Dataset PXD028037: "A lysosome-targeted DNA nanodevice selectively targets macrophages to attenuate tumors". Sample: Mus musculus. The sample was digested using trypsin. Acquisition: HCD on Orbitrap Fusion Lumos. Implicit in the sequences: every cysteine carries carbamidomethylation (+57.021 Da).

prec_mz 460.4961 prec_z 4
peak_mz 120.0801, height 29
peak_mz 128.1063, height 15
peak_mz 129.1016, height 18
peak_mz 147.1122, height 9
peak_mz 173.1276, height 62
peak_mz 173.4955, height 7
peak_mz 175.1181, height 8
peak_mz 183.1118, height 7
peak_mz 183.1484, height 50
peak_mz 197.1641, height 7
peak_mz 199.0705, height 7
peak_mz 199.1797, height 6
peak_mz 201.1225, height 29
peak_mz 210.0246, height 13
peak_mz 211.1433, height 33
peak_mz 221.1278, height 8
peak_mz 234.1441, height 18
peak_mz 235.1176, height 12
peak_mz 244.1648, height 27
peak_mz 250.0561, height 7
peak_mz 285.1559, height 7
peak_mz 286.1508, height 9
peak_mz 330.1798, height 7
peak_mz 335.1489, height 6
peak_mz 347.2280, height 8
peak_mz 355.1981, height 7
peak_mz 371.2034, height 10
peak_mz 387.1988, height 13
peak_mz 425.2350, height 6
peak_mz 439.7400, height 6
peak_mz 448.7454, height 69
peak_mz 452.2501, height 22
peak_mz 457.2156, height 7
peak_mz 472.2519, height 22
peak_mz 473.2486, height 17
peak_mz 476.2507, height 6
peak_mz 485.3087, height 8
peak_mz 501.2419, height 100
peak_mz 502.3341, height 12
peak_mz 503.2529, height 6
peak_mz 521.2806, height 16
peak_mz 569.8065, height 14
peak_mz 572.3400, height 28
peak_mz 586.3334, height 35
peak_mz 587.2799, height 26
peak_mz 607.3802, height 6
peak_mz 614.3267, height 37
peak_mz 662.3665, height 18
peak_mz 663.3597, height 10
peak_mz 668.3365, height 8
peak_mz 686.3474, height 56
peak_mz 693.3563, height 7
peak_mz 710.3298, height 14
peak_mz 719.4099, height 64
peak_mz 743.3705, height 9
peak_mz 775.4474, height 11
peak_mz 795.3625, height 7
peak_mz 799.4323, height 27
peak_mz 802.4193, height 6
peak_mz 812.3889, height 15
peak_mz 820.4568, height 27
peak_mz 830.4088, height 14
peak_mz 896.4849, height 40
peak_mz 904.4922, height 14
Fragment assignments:
129.1016	y_1-H2O+
147.1122	y_1+
234.1441	y_2+
286.1508	b_2+
371.2034	y_3+
387.1988	b_3+
439.7400	y_8-H2O++
448.7454	y_8++
472.2519	y_4+
473.2486	a_4+
501.2419	b_4+
586.3334	a_5+
587.2799	y_5+
614.3267	b_5+
668.3365	y_6-H2O+
686.3474	y_6+
743.3705	b_6+
799.4323	y_7+
812.3889	b_7-H2O+
830.4088	b_7+
896.4849	y_8+
Call: RETNLESLPLVDTHSK
Reliability: 99%
Modifications: none
Monoisotopic mass: 1837.9534 Da
Backbone bonds with an ion: 14 of 15
Observed mass: 1837.955 Da
Specificity: one end was not made by the enzyme
Stretches of unproven order: R1-E2